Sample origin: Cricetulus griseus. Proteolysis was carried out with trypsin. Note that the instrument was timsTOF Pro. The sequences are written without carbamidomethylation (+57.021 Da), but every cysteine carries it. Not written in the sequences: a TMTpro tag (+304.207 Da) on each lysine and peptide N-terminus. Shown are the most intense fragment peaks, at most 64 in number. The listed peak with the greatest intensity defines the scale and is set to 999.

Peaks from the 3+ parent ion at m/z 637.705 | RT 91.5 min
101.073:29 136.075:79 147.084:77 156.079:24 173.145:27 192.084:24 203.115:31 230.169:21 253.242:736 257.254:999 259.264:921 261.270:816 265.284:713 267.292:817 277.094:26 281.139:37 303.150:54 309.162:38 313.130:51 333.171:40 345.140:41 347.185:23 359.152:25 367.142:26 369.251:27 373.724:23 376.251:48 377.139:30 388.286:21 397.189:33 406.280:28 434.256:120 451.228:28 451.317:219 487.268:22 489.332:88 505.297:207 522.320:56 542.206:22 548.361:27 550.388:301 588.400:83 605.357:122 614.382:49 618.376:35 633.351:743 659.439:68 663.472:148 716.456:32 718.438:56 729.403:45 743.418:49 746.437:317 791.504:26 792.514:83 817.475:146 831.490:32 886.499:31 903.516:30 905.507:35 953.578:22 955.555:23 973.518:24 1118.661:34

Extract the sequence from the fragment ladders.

The neutral mass calculated from the precursor m/z 637.705 and charge 3+ is 1910.093 Da.

Reading the y ions from the C-terminus, with water plus a proton (19.018) as the start:
y1 451.317: +432.299 = K(+304.21)
y2 550.388: +99.071 = V
y3 663.472: +113.084 = L/I
y4 792.514: +129.042 = E
From the last y ion to the whole peptide (MH+): 1118.59 = a stretch that the mass alone does not identify

b series, N-terminal end first, starting from the mass of a proton (1.007):
b1 434.256: +433.249 = E with the terminal +304.21
b2 505.297: +71.041 = A
b3 633.351: +128.054 = Q
b4 746.437: +113.086 = L/I
b5 817.475: +71.038 = A

Given the precursor mass, the b ion at 817.475 and the y ion at 792.514 break bonds that are 302.12 apart: a stretch that the mass alone does not identify

Reading, N- to C-terminus: EAQLA(302.12 Da)ELVK (unresolved stretches are given as masses). L is written for L/I.

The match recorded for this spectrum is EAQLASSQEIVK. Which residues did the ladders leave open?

302.12 Da is SSQ, whose residues add up to 302.123.
Its calculated mass is 1910.097 Da, and the precursor gives 1910.093.

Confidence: 99%
Annotation:
mz,ion
451.32,y1
550.39,y2
663.47,y3
792.51,y4
434.26,b1
505.30,b2
633.35,b3
746.44,b4
817.48,b5
729.40,b4-NH3
886.50,b6-H2O
973.52,b7-H2O
605.36,a3
718.44,a4
345.14,internal SQE